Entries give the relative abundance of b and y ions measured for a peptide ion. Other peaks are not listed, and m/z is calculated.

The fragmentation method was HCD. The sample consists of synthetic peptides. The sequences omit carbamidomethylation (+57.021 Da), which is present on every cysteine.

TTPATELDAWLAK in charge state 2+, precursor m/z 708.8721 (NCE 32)
#1 (147.113 17) [y1]
#2 (203.103 26) [b2]
#3 (218.150 22) [y2]
#4 (300.155 8) [b3]
#5 (331.234 15) [y3]
#6 (371.193 8) [b4]
#7 (517.313 12) [y4]
#8 (588.350 21) [y5]
#9 (601.283 2) [b6]
#10 (607.824 100) [y11²⁺]
#11 (658.348 3) [y12²⁺]
#12 (703.377 23) [y6]
#13 (816.461 31) [y7]
#14 (829.394 3) [b8]
#15 (900.431 3) [b9]
#16 (945.504 24) [y8]
#17 (1046.552 62) [y9]
#18 (1117.589 31) [y10]
#19 (1214.642 35) [y11]

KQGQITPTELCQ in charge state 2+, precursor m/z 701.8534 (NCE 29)
#1 (147.076 100) [y1]
#2 (257.161 3) [b2]
#3 (307.107 93) [y2]
#4 (420.191 12) [y3]
#5 (442.241 11) [b4]
#6 (492.261 10) [b9²⁺]
#7 (548.803 7) [b10²⁺]
#8 (555.325 40) [b5]
#9 (656.373 48) [b6]
#10 (747.334 45) [y6]
#11 (848.382 12) [y7]
#12 (854.473 7) [b8]
#13 (983.516 26) [b9]
#14 (1096.600 43) [b10]
#15 (1256.630 16) [b11]

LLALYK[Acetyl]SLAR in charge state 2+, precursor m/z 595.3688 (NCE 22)
#1 (175.119 9) [y1]
#2 (227.175 66) [b2]
#3 (246.156 19) [y2]
#4 (298.213 57) [b3]
#5 (359.240 6) [y3]
#6 (390.224 7) [y6²⁺]
#7 (411.297 24) [b4]
#8 (446.272 27) [y4]
#9 (446.766 11) [y7²⁺]
#10 (482.285 49) [y8²⁺]
#11 (538.827 14) [y9²⁺]
#12 (574.360 12) [b5]
#13 (616.378 40) [y5]
#14 (744.465 13) [b6]
#15 (779.441 82) [y6]
#16 (831.497 3) [b7]
#17 (892.525 41) [y7]
#18 (944.582 6) [b8]
#19 (963.562 100) [y8]
#20 (1015.619 4) [b9]
#21 (1076.646 4) [y9]

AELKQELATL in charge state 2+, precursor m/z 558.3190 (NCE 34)
#1 (132.102 40) [y1]
#2 (201.087 43) [b2]
#3 (233.150 100) [y2]
#4 (304.187 3) [y3]
#5 (314.171 10) [b3]
#6 (350.187 4) [b6²⁺]
#7 (406.729 5) [b7²⁺]
#8 (492.772 5) [b9²⁺]
#9 (570.325 36) [b5]
#10 (699.367 53) [b6]
#11 (802.467 8) [y7]
#12 (812.451 34) [b7]
#13 (883.488 35) [b8]
#14 (915.551 7) [y8]
#15 (984.536 6) [b9]

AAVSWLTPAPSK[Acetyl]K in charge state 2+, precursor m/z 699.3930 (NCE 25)
#1 (143.081 4) [b2]
#2 (147.113 6) [y1]
#3 (242.150 11) [b3]
#4 (317.218 1) [y2]
#5 (329.182 11) [b4]
#6 (404.250 1) [y3]
#7 (501.303 27) [y4]
#8 (515.261 10) [b5]
#9 (535.306 3) [y9²⁺]
#10 (572.340 3) [y5]
#11 (578.822 5) [y10²⁺]
#12 (628.345 19) [b6]
#13 (669.393 100) [y6]
#14 (729.393 15) [b7]
#15 (770.441 76) [y7]
#16 (883.525 45) [y8]
#17 (897.483 4) [b9]
#18 (1069.604 18) [y9]
#19 (1156.636 20) [y10]
#20 (1251.673 2) [b12]
#21 (1255.704 1) [y11]

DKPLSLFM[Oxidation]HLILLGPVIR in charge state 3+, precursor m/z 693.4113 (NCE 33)
#1 (175.119 22) [y1]
#2 (244.129 28) [b2]
#3 (271.176 5) [y5²⁺]
#4 (288.203 5) [y2]
#5 (454.266 5) [b4]
#6 (484.324 22) [y4]
#7 (541.346 78) [y5]
#8 (543.276 15) [b9²⁺]
#9 (565.874 11) [y10²⁺]
#10 (599.818 16) [b10²⁺]
#11 (639.392 7) [y11²⁺]
#12 (654.430 56) [y6]
#13 (656.360 7) [b11²⁺]
#14 (712.926 9) [y12²⁺]
#15 (767.514 85) [y7]
#16 (769.468 6) [y13²⁺]
#17 (812.984 27) [y14²⁺]
#18 (846.481 4) [b15²⁺]
#19 (869.526 17) [y15²⁺]
#20 (880.598 100) [y8]
#21 (918.052 72) [y16²⁺]
#22 (948.486 4) [b8]
#23 (993.682 29) [y9]
#24 (1085.545 9) [b9]
#25 (1130.741 21) [y10]
#26 (1424.845 6) [y12]

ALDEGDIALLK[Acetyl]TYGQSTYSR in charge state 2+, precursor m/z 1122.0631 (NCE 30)
#1 (175.119 6) [y1]
#2 (185.128 11) [b2]
#3 (262.151 8) [y2]
#4 (425.214 8) [y3]
#5 (486.219 8) [b5]
#6 (601.246 47) [b6]
#7 (613.294 30) [y5]
#8 (714.330 28) [b7]
#9 (785.368 38) [b8]
#10 (798.374 57) [y7]
#11 (898.452 27) [b9]
#12 (961.437 57) [y8]
#13 (1062.485 98) [y9]
#14 (1232.591 100) [y10]
#15 (1345.675 74) [y11]
#16 (1458.759 48) [y12]
#17 (1529.796 60) [y13]